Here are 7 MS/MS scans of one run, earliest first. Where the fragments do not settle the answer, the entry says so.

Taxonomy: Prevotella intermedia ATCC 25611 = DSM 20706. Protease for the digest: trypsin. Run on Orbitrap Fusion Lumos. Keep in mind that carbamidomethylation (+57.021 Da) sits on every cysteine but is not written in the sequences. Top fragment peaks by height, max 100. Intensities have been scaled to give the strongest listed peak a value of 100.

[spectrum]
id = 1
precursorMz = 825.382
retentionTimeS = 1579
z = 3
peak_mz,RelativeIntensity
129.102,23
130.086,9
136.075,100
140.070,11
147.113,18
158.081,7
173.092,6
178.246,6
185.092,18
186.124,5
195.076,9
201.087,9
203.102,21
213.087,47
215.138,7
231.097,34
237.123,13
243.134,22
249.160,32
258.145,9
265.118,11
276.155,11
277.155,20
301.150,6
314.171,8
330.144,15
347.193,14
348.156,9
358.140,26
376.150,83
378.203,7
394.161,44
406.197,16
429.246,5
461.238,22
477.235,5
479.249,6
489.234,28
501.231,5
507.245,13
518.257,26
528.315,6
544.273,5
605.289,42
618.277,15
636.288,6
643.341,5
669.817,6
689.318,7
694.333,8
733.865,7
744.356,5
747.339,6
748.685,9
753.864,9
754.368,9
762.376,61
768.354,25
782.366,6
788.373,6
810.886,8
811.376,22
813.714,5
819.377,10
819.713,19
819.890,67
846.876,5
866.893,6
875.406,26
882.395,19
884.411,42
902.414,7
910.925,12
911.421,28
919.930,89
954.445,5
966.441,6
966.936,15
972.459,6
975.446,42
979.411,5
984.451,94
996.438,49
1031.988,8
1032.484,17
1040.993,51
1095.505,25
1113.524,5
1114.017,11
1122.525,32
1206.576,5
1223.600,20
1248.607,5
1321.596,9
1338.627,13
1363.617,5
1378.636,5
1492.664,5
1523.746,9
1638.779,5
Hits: {"ETYLEAENGKDKVS[Formyl]NYSGNAEK": "75%", "ETYLEAENGKDK[Formyl]VSNYSGNAEK": "10%"}
The peaks do not settle the modification site.
Measured neutral mass: 2473.124 Da
Ion assignments, taking the likeliest candidate:
y1-H2O: 129.102
y1-NH3: 130.086
immonium Y: 136.075
y1: 147.113
internal-EA-CO: 173.092
internal-GK: 186.124
internal-EA: 201.087
a2: 203.102
b2-H2O: 213.087
internal-LE-CO: 215.138
b2: 231.097
internal-TY-CO: 237.123
internal-LE: 243.134
internal-YL-CO: 249.160
y2-H2O: 258.145
internal-TY: 265.118
y2: 276.155
internal-YL: 277.155
internal-GKD: 301.150
internal-LEA: 314.171
y3: 347.193
b3-H2O: 376.150
internal-TYL: 378.203
b3: 394.161
internal-YLE: 406.197
internal-GKDK: 429.246
y4: 461.238
internal-YLEA: 477.235
a4: 479.249
b4-H2O: 489.234
y5-NH3: 501.231
b4: 507.245
y5: 518.257
y6: 605.289
b5-H2O: 618.277
b5: 636.288
b6-H2O: 689.318
y19(3+): 694.333
y20(3+): 748.685
y14-H2O(2+): 753.864
y14-H2O(2+)+i: 754.368
y7: 768.354
y21(3+): 782.366
y15-H2O(2+): 810.886
y15-NH3(2+): 811.376
p-H2O(3+): 819.377
p-NH3(3+): 819.713
y15(2+): 819.890
y16-H2O(2+): 875.406
y8: 882.395
y16(2+): 884.411
y17-H2O(2+): 910.925
y17-NH3(2+): 911.421
y17(2+): 919.930
y18-H2O(2+): 975.446
y9-H2O: 979.411
y18(2+): 984.451
y19-H2O(2+): 1031.988
y19-NH3(2+): 1032.484
y19(2+): 1040.993
y20-H2O(2+): 1113.524
y20-NH3(2+): 1114.017
y20(2+): 1122.525
y11-H2O: 1206.576
y12-H2O: 1321.596
y15: 1638.779

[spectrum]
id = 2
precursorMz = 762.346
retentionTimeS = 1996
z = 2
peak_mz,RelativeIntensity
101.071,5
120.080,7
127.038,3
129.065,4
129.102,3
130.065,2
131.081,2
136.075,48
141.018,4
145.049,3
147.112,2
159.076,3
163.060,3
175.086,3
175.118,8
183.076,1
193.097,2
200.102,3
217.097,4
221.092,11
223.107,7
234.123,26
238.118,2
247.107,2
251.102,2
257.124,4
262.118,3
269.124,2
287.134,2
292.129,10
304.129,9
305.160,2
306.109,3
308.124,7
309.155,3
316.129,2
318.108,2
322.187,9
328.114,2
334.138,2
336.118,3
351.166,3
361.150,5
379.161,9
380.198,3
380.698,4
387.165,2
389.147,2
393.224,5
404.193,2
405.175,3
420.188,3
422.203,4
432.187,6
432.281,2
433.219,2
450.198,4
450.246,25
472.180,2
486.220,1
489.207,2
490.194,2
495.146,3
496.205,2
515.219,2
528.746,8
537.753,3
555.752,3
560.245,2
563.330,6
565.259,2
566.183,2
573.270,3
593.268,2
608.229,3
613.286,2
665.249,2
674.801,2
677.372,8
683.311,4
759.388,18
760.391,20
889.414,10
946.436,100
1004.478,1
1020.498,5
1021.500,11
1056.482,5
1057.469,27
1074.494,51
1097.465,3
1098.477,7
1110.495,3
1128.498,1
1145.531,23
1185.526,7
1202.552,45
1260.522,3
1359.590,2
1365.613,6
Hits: {"ASYGAQGN[Ammonia-loss]DNIGAFR": "70%"}
Measured neutral mass: 1522.677 Da
Ion assignments:
immonium Q: 101.071
immonium F: 120.080
internal-GA: 129.065
a2: 131.081
immonium Y: 136.075
b2: 159.076
y1: 175.118
internal-YG-CO: 193.097
internal-AQ: 200.102
internal-YG: 221.092
internal-SY-CO: 223.107
internal-SY: 251.102
internal-GAQ: 257.124
internal-YGA: 292.129
b3-H2O: 304.129
y2-NH3: 305.160
internal-SYG: 308.124
y2: 322.187
a4: 351.166
b4-H2O: 361.150
b4: 379.161
y3: 393.224
internal-YGAQ: 420.188
a5: 422.203
b5-H2O: 432.187
y4-NH3: 433.219
b5: 450.198
y4: 450.246
y10-H2O(2+): 528.746
y10(2+): 537.753
b6-H2O: 560.245
y5: 563.330
y11(2+): 573.270
y12-NH3(2+): 593.268
y13-NH3(2+): 674.801
y6: 677.372
y13(2+): 683.311
y8: 889.414
y9: 946.436
y10-H2O: 1056.482
y10-NH3: 1057.469
y10: 1074.494
y11-NH3: 1128.498
y11: 1145.531
y12-NH3: 1185.526
y12: 1202.552
y13: 1365.613

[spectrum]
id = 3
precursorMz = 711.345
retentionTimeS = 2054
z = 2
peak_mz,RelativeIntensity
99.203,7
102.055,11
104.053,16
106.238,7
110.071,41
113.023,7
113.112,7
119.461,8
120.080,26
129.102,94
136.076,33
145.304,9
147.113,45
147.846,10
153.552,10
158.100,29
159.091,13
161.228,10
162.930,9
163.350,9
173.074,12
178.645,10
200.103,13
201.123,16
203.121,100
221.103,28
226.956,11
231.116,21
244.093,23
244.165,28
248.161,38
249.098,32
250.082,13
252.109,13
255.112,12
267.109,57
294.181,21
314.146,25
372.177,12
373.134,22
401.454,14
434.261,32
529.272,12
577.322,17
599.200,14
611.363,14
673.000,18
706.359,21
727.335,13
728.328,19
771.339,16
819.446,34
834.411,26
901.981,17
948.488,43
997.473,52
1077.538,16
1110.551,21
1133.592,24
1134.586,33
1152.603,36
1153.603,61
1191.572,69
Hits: {"MVNEELEE[Methyl]SVTK": "85%"}
Measured neutral mass: 1420.675 Da
Ion assignments:
immonium E: 102.055
immonium M: 104.053
y1-H2O: 129.102
y1: 147.113
a2: 203.121
b2: 231.116
y2: 248.161
internal-EEL: 372.177
internal-NEE: 373.134
y4: 434.261
y5: 577.322
y6: 706.359
y7: 819.446
y8: 948.488
y9: 1077.538
y10: 1191.572

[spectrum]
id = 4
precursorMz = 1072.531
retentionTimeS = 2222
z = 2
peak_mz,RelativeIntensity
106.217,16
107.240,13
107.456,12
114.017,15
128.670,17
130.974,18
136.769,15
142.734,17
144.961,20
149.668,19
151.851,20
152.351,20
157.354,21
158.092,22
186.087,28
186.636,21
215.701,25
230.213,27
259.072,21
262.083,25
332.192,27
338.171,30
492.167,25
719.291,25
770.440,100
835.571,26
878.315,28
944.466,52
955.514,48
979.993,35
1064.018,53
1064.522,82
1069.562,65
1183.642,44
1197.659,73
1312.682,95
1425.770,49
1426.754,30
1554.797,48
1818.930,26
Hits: {"NAAGEFELDKNGQPIVE[Methyl]E[Methyl]R": "80%", "NAAGEFELDKNGQPIVEE[Methyl]R[Methyl]": "5%"}
The peaks do not settle the modification site.
Measured neutral mass: 2143.047 Da
Ion assignments, taking the likeliest candidate:
a2: 158.092
b2: 186.087
b7: 719.291
y6: 770.440
y16(2+): 944.466
y8: 955.514
y17(2+): 979.993
p-NH3(2+): 1064.018
p-NH3(2+)+i: 1064.522
y9: 1069.562
y10: 1197.659
y11: 1312.682
y12: 1425.770
y13: 1554.797

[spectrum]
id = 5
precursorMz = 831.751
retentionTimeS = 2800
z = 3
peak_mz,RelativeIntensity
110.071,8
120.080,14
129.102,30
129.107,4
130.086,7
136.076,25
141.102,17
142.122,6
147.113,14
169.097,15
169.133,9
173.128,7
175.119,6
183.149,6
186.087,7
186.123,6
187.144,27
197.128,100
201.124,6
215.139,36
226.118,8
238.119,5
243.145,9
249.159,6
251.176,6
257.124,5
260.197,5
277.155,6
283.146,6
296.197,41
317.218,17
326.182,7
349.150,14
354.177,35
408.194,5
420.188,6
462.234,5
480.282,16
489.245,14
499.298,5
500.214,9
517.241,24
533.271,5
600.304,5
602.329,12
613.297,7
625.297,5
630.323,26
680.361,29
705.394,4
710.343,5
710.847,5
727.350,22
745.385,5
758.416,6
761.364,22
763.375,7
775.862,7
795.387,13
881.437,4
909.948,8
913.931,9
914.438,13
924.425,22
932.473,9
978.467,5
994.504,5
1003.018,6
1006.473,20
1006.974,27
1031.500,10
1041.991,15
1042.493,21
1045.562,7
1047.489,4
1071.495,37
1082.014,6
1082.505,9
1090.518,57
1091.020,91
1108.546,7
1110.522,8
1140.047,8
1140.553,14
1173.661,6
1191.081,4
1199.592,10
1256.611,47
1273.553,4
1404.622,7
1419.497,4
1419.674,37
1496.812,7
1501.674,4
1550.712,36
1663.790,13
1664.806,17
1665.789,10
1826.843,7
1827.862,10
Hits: {"ITVPAGQYIMYGKFEDGE[Methyl]YGIK": "85%"}
Measured neutral mass: 2492.231 Da
Ion assignments:
immonium F: 120.080
y1-H2O: 129.102
y1-NH3: 130.086
immonium Y: 136.076
internal-PA-CO: 141.102
y1: 147.113
internal-PA: 169.097
internal-TV-CO: 173.128
internal-GQ: 186.087
internal-GK: 186.123
a2: 187.144
b2-H2O: 197.128
internal-TV: 201.124
b2: 215.139
internal-PAG: 226.118
internal-YI-CO: 249.159
internal-AGQ: 257.124
y2: 260.197
internal-YI: 277.155
b3-H2O: 296.197
y3: 317.218
internal-GQY: 349.150
internal-PAGQ: 354.177
internal-YIM: 408.194
internal-AGQY: 420.188
internal-GQYI: 462.234
y4: 480.282
internal-PAGQY: 517.241
y10(2+): 600.304
internal-PAGQYI: 630.323
y6: 680.361
y12(2+): 710.343
y12(2+)+i: 710.847
y19(3+): 727.350
y13(2+): 775.862
y7: 795.387
y15(2+): 913.931
y15(2+)+i: 914.438
y8: 924.425
y17(2+): 1006.473
y17(2+)+i: 1006.974
y18(2+): 1041.991
y18(2+)+i: 1042.493
y9: 1071.495
y19-NH3(2+): 1082.014
y19(2+): 1090.518
y19(2+)+i: 1091.020
y20(2+): 1140.047
y20(2+)+i: 1140.553
y10: 1199.592
y11: 1256.611
y12: 1419.674
y13: 1550.712
y14: 1663.790
y14+i: 1664.806
y15: 1826.843
y15+i: 1827.862

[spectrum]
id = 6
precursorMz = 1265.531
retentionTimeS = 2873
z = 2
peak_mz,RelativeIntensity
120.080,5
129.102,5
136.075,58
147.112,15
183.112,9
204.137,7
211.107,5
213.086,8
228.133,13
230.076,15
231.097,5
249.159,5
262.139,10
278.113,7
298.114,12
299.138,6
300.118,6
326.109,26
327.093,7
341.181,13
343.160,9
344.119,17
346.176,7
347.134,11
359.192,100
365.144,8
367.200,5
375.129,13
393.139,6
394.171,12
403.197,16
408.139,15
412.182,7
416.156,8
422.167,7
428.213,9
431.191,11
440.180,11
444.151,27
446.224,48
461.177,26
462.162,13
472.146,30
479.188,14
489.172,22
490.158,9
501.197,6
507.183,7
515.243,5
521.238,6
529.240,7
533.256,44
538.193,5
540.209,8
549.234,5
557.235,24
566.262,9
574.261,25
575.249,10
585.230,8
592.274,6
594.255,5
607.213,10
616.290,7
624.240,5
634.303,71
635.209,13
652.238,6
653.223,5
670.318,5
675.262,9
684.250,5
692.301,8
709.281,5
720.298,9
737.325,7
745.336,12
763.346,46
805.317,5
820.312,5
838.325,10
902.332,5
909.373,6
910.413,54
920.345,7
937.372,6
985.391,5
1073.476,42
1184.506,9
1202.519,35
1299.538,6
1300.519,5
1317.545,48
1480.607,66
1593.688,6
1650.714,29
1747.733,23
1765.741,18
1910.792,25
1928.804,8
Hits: {"IND[Dehydrated]GGYYDGLYDEYFETSSPDK": "45%", "INDGGYYD[Dehydrated]GLYDEYFETSSPDK": "15%"}
The peaks do not settle the modification site.
Measured neutral mass: 2529.047 Da
Ion assignments, taking the likeliest candidate:
immonium F: 120.080
y1-H2O: 129.102
immonium Y: 136.075
y1: 147.112
b2-NH3: 211.107
internal-PD: 213.086
b2: 228.133
internal-ET: 231.097
y2: 262.139
internal-GGY: 278.113
internal-SPD: 300.118
internal-ND[Dehydrated]GG: 326.109
y3-H2O: 341.181
y3: 359.192
b4-NH3: 365.144
internal-D[Dehydrated]GGY: 375.129
internal-YDE: 408.139
b5-NH3: 422.167
y4-H2O: 428.213
internal-EYF: 440.180
y4: 446.224
y5-H2O: 515.243
y5: 533.256
b6-NH3: 585.230
y6-H2O: 616.290
y6: 634.303
y7-H2O: 745.336
y7: 763.346
a9: 909.373
y8: 910.413
b9-NH3: 920.345
b9: 937.372
y9: 1073.476
y10-H2O: 1184.506
y10: 1202.519
y11-H2O: 1299.538
y11-NH3: 1300.519
y11: 1317.545
y12: 1480.607
y13: 1593.688
y14: 1650.714
y15-H2O: 1747.733
y15: 1765.741
y16-H2O: 1910.792
y16: 1928.804

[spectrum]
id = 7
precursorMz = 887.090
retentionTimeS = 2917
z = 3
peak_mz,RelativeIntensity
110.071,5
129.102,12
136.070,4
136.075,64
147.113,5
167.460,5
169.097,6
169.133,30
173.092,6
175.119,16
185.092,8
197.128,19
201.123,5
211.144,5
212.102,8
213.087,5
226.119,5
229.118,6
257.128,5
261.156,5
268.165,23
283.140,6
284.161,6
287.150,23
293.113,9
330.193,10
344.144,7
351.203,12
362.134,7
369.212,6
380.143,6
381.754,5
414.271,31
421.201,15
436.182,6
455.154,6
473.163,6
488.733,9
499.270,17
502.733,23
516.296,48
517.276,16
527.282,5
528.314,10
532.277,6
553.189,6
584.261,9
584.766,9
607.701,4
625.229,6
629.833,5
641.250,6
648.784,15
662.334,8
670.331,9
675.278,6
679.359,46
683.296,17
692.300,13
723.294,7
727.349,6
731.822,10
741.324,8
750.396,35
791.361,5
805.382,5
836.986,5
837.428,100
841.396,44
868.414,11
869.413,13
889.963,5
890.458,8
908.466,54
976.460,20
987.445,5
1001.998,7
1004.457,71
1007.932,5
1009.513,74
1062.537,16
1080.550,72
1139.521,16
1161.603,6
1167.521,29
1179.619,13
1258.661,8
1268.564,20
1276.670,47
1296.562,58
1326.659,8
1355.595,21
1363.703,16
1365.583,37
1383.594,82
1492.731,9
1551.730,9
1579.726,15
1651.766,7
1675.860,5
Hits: {"[Delta:H(2)C(2)]-FRPNEGNYYESPVATASAYPLMR": "45%"}
Measured neutral mass: 2658.248 Da
Ion assignments:
immonium Y: 136.075
internal-PV-CO: 169.133
internal-AT: 173.092
y1: 175.119
internal-SP: 185.092
internal-PV: 197.128
internal-PL: 211.144
internal-PN: 212.102
internal-PVA: 268.165
internal-SPV: 284.161
internal-YE: 293.113
b2: 330.193
internal-YES-H2O: 362.134
internal-PVAT: 369.212
internal-YES: 380.143
b7(2+): 421.201
y4-NH3: 499.270
b8(2+): 502.733
y4: 516.296
internal-PVATAS: 527.282
b9(2+): 584.261
b9(2+)+i: 584.766
y12-H2O(2+): 629.833
b10(2+): 648.784
y5-NH3: 662.334
b5: 670.331
y5: 679.359
b11-H2O(2+): 683.296
b11(2+): 692.300
b6: 727.349
b12-H2O(2+): 731.822
y6: 750.396
y7: 837.428
b7: 841.396
y8-H2O: 890.458
y8: 908.466
a8: 976.460
b8: 1004.457
y9: 1009.513
y10-H2O: 1062.537
y10: 1080.550
a9: 1139.521
y11-H2O: 1161.603
b9: 1167.521
y11: 1179.619
y12-H2O: 1258.661
a10: 1268.564
y12: 1276.670
b10: 1296.562
a11: 1355.595
y13: 1363.703
b11-H2O: 1365.583
b11: 1383.594
a13: 1551.730
b13: 1579.726